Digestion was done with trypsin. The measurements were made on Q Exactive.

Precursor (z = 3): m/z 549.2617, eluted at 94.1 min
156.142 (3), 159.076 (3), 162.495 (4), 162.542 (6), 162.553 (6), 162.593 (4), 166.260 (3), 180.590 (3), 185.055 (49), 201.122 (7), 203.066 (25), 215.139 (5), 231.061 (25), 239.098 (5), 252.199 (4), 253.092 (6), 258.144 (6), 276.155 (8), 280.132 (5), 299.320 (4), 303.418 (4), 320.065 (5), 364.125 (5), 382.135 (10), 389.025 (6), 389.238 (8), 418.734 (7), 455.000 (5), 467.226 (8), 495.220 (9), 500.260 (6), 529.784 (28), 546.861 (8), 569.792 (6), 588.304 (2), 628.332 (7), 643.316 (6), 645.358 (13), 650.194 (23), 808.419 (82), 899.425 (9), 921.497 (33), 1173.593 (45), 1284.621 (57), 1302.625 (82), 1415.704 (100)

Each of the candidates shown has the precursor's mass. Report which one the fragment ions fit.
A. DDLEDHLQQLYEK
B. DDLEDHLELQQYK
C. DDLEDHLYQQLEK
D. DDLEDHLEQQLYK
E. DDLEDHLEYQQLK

Final answer: C, DDLEDHLYQQLEK. The b and y ions that match come to 8 for A, 7 for B, 10 for C, 7 for D and 7 for E.

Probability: 99%
Assigned peaks: 1415.70 y11 | 808.42 y6 | 1302.63 y10 | 1284.62 y10-18 | 1173.59 y9 | 921.50 y7 | 529.78 y8^2+ | 231.06 b2 | 203.07 a2 | 645.36 y5 | 382.14 EDH internal | 495.22 LEDH internal | 276.16 y2 | 389.24 y3 | 628.33 y5-17 | 253.09 DH internal | 258.14 y2-18 | 364.13 EDH-18 internal